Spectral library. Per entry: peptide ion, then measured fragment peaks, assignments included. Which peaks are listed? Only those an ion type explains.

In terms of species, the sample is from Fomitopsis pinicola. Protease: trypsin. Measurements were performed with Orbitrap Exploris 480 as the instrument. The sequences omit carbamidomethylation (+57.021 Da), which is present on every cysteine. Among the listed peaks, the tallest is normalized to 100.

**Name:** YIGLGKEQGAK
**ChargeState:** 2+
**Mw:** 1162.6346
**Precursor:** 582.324
M/Z	INTENSITY	label
129.102	15.4	y1-18
136.076	89.1	imm Y
147.113	11.2	y1
249.160	100.0	a2
275.172	6.7	y3
277.155	19.1	b2
334.175	17.1	b3
359.198	7.3	y7^2
444.248	32.2	y9^2
500.794	16.7	y10^2
532.274	10.9	y5
717.387	39.1	y7
830.475	9.3	y8
887.491	90.1	y9
Certainty: firm, 99%

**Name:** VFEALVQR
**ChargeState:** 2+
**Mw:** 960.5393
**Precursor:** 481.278
M/Z	INTENSITY	label
120.081	100.0	imm F
175.119	23.4	y1
219.148	46.3	a2
247.144	14.2	b2
303.177	10.1	y2
402.248	17.3	y3
515.329	10.6	y4
586.372	32.0	y5
715.414	79.2	y6
862.474	32.5	y7
Certainty: firm, 99%